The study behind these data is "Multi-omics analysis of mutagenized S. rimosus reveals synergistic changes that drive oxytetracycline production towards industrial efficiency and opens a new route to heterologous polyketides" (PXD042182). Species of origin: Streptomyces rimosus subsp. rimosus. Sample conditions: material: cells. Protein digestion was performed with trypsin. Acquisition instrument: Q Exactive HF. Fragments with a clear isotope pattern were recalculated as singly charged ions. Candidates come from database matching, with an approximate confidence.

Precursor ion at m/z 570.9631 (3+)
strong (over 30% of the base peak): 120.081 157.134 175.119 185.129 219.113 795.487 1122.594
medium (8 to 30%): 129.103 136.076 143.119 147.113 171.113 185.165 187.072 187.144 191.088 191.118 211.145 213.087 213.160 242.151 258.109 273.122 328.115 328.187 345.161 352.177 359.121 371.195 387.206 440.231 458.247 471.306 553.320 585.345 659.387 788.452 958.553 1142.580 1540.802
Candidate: FAIAADPDDPLNPAKR (90%)
Mods: none
Molecular formula: C76H119N21O24
Precursor error: -3.6 ppm
Matched intensity: 58%
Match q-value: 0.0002
Organism: Streptomyces rimosus
Order taken from the database: F1-A2, I3-D6, P7-D9, P10-L11, P13-K15
Ion assignments:
120.081  imm(F)
157.134  internal-AI-28
175.119  y1
185.129  internal-AI
187.072  internal-AD
191.118  a2
211.145  internal-PL
213.087  internal-DP
219.113  b2
258.109  internal-AAD
328.115  internal-DPD
371.195  internal-IAAD
471.306  y4
585.345  y5
795.487  y7
1122.594  y10